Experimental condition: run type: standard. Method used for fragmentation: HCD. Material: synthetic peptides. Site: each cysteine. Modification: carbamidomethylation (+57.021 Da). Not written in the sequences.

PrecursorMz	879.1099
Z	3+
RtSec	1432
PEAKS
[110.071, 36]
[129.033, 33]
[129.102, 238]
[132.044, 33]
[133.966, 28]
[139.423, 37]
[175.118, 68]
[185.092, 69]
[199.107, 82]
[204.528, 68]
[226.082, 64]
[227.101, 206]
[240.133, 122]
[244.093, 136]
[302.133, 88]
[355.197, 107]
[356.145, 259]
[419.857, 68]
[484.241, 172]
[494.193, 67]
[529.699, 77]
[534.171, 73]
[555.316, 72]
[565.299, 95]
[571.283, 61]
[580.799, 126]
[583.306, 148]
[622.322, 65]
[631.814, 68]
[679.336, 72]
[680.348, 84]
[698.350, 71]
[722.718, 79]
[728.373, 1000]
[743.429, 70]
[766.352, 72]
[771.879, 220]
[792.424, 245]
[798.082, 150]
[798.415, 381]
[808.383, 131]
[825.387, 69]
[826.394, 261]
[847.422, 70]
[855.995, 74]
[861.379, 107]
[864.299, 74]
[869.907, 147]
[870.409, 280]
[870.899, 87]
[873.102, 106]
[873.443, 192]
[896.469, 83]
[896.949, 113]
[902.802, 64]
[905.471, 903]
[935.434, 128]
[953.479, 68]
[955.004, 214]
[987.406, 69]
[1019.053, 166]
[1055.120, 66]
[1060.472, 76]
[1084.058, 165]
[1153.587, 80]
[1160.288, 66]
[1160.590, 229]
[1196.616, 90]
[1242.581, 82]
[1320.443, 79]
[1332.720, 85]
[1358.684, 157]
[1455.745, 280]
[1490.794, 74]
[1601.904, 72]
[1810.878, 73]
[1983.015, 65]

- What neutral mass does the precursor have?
  2634.308 Da, the result of (m/z minus 1.00728) times 3.

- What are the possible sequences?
  ENPEEKVPEKPPTPKESPHFYR
Probability correct: 99%

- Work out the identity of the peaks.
  y1 +R (175.118); y4 +HFY (622.322); y7 +ESP (935.434); y9 +PK (1160.590); y9²⁺ (580.799); y11 +PT (1358.684); y12 +P (1455.745); y12²⁺ (728.373); y13²⁺ +K (792.424); y15²⁺ +PE (905.471); y16²⁺ +V (955.004); y17²⁺ +K (1019.053); y20²⁺ +PEE (1196.616); y20³⁺ (798.082); b2 +EN (244.093); b7 (826.394); y15-H2O²⁺ (896.469); y15-NH3²⁺ (896.949); b2-H2O (226.082); b7-H2O (808.383); b12-NH3²⁺ (679.336); p-H2O³⁺ (873.102); p-NH3³⁺ (873.443); internal SP (185.092); internal PT (199.107); internal PE (227.101); internal PEK (355.197); internal PEE (356.145); internal PEEK (484.241); internal PEEKV (583.306); imm(H) (110.071); y20³⁺ iso1 (798.415)